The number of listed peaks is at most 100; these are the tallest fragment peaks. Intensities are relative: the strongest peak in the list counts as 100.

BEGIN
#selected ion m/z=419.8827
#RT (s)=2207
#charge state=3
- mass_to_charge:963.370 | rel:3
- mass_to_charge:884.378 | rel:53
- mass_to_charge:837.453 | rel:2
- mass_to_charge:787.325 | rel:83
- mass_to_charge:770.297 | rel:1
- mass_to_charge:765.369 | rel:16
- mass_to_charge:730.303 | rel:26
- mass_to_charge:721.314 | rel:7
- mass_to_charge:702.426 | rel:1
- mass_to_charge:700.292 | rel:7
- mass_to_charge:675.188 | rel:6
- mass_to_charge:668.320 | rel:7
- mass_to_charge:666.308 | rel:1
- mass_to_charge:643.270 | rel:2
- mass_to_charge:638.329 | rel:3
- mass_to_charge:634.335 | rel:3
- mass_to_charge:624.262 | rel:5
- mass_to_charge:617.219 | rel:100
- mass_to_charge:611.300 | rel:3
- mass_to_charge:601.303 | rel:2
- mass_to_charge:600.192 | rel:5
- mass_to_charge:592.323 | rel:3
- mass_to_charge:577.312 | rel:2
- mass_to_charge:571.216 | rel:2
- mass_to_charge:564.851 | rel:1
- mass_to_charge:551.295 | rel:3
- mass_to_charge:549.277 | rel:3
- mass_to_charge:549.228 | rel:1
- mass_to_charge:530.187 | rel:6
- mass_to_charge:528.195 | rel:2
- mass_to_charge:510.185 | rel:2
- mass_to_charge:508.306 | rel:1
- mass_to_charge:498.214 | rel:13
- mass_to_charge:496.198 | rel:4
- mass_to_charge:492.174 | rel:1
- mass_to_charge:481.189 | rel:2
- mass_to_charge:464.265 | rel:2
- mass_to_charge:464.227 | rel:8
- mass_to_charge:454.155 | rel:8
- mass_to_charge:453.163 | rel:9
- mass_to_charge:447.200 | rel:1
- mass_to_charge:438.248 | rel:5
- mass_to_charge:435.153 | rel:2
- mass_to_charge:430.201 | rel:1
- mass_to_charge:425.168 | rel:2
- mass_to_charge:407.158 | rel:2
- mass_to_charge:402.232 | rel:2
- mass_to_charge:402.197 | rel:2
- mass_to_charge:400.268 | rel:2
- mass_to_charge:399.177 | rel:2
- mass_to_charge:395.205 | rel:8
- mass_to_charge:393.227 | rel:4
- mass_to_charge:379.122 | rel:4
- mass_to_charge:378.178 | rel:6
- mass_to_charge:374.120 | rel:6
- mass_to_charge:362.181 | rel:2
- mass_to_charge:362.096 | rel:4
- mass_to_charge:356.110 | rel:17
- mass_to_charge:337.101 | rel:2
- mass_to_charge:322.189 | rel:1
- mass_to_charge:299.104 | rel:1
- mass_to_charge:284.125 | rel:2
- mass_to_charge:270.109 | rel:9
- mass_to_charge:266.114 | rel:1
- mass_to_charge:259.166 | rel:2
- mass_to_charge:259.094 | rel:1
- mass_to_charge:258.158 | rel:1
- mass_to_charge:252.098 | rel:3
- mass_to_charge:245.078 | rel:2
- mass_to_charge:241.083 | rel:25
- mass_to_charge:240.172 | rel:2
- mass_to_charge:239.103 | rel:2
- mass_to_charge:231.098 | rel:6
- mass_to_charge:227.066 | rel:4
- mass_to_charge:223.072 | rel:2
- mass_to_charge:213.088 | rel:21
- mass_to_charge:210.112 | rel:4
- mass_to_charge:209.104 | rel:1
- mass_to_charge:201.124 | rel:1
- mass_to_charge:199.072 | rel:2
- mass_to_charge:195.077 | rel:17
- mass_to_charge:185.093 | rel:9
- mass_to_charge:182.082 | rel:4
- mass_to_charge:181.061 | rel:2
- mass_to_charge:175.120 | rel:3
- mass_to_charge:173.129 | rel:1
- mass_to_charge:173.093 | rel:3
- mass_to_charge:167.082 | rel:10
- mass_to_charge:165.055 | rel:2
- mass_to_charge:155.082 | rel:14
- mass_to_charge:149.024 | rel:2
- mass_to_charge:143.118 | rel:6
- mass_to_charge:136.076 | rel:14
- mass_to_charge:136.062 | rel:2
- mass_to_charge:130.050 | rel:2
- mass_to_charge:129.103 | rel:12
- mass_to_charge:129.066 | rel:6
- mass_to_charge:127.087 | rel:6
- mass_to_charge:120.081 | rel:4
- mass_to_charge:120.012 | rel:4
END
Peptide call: RTYQASSAAFR
Probability: 90%
Modifications: none; Molecular formula: C54H84N18O17; Share of listed intensity explained: 6%; Bonds covered: 8 of 10; From protein: Protein FAM168A (FAM168A, Q92567); Neutral mass: 1256.626 Da; Order taken from the database: R1-T2, Y3-Q4
Peak annotations:
y(1): 175.120
y(2): 322.189
y(3): 393.227
y(4): 464.265
y(5): 551.295
y(6): 638.329
b(2): 258.158
b(4): 549.277
immonium F: 120.081
immonium Y: 136.076

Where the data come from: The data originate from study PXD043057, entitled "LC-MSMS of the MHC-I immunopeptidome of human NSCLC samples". Origin (species): Homo sapiens. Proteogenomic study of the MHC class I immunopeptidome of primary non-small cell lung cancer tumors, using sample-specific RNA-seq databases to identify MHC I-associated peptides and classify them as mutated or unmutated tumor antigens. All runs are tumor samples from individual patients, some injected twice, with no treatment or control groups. Conditions of this sample: material: lung tumor tissue; clinical group: non-small cell lung carcinoma; extract: MHC class I immunoprecipitation (W6/32), eluted peptides. Sample preparation did not include digestion with a protease. What were the spectra measured on? orbitrap.